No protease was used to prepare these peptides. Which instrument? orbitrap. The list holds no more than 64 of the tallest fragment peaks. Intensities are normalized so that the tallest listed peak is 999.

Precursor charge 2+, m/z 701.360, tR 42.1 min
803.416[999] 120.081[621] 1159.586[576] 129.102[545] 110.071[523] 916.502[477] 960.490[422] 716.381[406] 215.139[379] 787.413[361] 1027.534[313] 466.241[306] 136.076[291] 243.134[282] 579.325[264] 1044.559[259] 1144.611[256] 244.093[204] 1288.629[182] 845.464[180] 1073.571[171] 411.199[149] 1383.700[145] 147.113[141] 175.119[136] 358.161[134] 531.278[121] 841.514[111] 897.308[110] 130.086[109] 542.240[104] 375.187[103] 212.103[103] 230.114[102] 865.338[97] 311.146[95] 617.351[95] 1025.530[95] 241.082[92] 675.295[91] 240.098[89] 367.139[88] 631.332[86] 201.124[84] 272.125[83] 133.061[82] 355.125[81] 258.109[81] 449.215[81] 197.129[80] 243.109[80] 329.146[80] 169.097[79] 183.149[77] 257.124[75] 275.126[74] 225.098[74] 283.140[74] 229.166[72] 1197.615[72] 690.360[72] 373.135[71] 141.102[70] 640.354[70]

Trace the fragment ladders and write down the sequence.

The precursor's neutral mass is 1400.705 Da, given m/z 701.360 and charge 2+.

Reading the y ions from the C-terminus, with water plus a proton (19.018) as the start:
y(n) 466.241: +447.223 = a gap, left open
y(n) 579.325: +113.084 = L/I
y(n) 716.381: +137.056 = H
y(n) 803.416: +87.035 = S
y(n) 916.502: +113.086 = L/I
y(n) 1044.559: +128.057 = Q
y(n) 1159.586: +115.027 = D
y(n) 1288.629: +129.043 = E
Remainder from the last y ion to MH+: 113.08 = L/I

b ladder from the N-terminus, baseline proton = 1.007:
b2 243.134: +242.127 = a gap consistent with E + L/I, or K + N
b3 358.161: +115.027 = D

That gives LEDQLSHL<447.223>; these steps do not settle the rest. Any L could be I.

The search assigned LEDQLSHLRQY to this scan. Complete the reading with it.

447.223 = RQY (calculated 447.223)
The peptide's calculated mass is 1400.705 Da.

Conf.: very strong
Fragment ions: 110.071 Imm-H, 136.076 Imm-Y, 201.124 internal LS, 215.139 a2, 225.098 internal SH, 243.134 b2, 244.093 internal DQ, 355.125 internal EDQ-18, 358.161 b3, 373.135 internal EDQ, 449.215 y3-17, 466.241 y3, 579.325 y4, 716.381 y5, 803.416 y6, 916.502 y7, 1027.534 y8-17, 1044.559 y8, 1159.586 y9, 1288.629 y10